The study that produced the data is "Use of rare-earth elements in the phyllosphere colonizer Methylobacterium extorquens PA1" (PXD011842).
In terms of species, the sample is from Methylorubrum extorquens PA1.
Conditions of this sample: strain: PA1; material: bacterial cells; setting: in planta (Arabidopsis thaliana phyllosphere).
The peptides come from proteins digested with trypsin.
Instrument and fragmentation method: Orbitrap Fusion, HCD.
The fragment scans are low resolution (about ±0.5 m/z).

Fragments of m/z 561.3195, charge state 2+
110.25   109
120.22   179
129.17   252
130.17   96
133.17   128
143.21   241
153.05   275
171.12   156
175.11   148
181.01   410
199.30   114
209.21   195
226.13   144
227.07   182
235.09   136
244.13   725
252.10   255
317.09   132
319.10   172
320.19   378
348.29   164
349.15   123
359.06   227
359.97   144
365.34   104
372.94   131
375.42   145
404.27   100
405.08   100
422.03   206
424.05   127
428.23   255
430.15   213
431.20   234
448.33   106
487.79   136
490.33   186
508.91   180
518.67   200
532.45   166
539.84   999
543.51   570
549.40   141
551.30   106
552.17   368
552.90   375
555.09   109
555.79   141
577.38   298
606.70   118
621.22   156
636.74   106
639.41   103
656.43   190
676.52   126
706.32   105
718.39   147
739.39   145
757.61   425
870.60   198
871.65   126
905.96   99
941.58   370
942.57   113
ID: [Carbamyl]-HALTLLGEPK
Estimated confidence: fairly high, 90%
Chemical formula: C50H84N14O15
Precursor error: +0.3 ppm
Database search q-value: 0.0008
Residues whose order the peaks leave open: G7-E8, P9-K10
Annotation: 110.25 (Imm-H), 129.17 (y1-H2O+), 153.05 (a1+), 181.01 (b1+), 226.13 (y2-H2O+), 244.13 (y2+), 252.10 (b2+), 365.34 (b3+), 430.15 (y4+), 448.33 (b4-H2O+), 543.51 (y5+), 552.17 (prec-H2O++), 639.41 (y6-NH3+), 656.43 (y6+), 757.61 (y7+), 870.60 (y8+), 871.65 (y8+ 13C), 941.58 (y9+), 942.57 (y9+ 13C)